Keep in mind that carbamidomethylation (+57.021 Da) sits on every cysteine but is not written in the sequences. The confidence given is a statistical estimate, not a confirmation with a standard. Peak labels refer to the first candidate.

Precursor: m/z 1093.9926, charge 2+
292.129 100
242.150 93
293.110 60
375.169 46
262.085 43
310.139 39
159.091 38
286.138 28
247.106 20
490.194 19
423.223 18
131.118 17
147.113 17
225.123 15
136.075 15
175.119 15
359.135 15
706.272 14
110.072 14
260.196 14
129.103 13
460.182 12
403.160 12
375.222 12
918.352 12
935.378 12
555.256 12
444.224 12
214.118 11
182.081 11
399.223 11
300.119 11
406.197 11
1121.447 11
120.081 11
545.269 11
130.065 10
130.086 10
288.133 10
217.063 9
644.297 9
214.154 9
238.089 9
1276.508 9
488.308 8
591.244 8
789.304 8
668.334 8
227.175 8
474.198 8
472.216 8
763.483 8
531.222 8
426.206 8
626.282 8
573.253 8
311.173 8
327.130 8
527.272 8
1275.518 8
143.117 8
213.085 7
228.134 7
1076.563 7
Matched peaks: {"y1 +Y": 182.081, "y2 +Q": 310.139, "y3 +L": 423.223, "b2 +M(+15.99)N": 262.085, "b3 +I": 375.169, "b4 +D": 490.194, "b5 +T": 591.244, "b6 +D": 706.272, "b8 +TQ": 935.378, "b9 +W": 1121.447, "y2-H2O": 292.129, "y2-NH3": 293.110, "y3-NH3": 406.197, "b3-CH4SO": 311.173, "b7-H2O": 789.304, "b8-NH3": 918.352, "b11-H2O": 1275.518, "b11-NH3": 1276.508, "internal DGI": 286.138, "internal WDG": 359.135, "internal DGIL": 399.223, "internal TWD": 403.160, "internal TWDG": 460.182, "internal WDGI": 472.216, "internal ATWD": 474.198, "internal DTQW": 531.222, "imm Y": 136.075, "imm W": 159.091}
Rank 1: M(+15.99)NIDTDTQWATWDGILQY
P(correct): 0.99
Could also be: none close
Mods: oxidation on M1; Formula: C97H139N23O33S; Calculated monoisotopic mass: 2185.9626 Da; Share of listed intensity explained: 56%; Bond coverage: 10 of 17; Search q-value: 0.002; Precursor neutral mass: 2185.971 Da; Termini: one end was not made by the enzyme; Order taken from the database: M1-N2, T7-Q8, A10-I15

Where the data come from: The protease used was trypsin. Setup: Q Exactive, HCD.